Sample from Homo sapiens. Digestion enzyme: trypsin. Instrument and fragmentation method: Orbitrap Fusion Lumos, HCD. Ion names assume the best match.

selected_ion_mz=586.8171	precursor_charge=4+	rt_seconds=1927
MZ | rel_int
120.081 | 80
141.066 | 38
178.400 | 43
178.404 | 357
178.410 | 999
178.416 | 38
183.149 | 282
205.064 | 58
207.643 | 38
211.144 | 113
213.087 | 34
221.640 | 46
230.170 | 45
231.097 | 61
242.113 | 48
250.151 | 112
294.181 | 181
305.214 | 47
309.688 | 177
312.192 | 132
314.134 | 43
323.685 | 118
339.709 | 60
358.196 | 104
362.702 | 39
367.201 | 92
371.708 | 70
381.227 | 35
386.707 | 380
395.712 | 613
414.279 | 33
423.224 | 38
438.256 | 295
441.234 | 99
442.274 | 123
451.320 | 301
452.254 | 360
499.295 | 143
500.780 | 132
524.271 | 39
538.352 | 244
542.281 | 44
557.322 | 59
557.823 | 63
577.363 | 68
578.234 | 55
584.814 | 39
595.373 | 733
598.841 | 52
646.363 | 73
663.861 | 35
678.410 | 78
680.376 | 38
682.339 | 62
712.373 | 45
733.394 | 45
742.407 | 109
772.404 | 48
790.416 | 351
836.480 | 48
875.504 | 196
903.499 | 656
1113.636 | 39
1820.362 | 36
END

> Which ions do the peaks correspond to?
451.320 -> y1, 538.352 -> y2, 595.373 -> y3, 742.407 -> y4, 371.708 -> y4(2+), 442.274 -> b1, 221.640 -> b1(2+), 499.295 -> b2, 250.151 -> b2(2+), 646.363 -> b3, 323.685 -> b3(2+), 733.394 -> b4, 367.201 -> b4(2+), 790.416 -> b5, 395.712 -> b5(2+), 903.499 -> b6, 452.254 -> b6(2+), 500.780 -> b7(2+), 1113.636 -> b8, 557.322 -> b8(2+), 577.363 -> y3-18, 678.410 -> y4-64, 339.709 -> y4-64(2+), 362.702 -> y4-18(2+), 836.480 -> y6-64, 712.373 -> y11-18(2+), 358.196 -> b4-18(2+), 772.404 -> b5-18, 386.707 -> b5-18(2+), 598.841 -> b9-18(2+), 414.279 -> a1, 875.504 -> a6, 183.149 -> internal IP-28, 205.064 -> internal M[Oxidation]G, 211.144 -> internal IP, 213.087 -> internal TE-18, 231.097 -> internal TE, 294.181 -> internal PIT-18, 312.192 -> internal PIT, 441.234 -> internal PITE, 542.281 -> internal PITET, 120.081 -> immonium F, 305.214 -> whole tag, 557.823 -> b8(2+) iso1

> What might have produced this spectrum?
[TMTpro]-HGFSGIPITETGTM[Oxidation]GSK[TMTpro] (99%)

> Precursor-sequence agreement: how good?
m/z calculated: 586.8170. Resulting error: +0.1 ppm.

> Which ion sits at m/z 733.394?
The annotation at m/z 733.394 is b4, which stands for the first 4 residues (HGFS), charge 1+.

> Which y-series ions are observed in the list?
y1, y2, y3 and y4.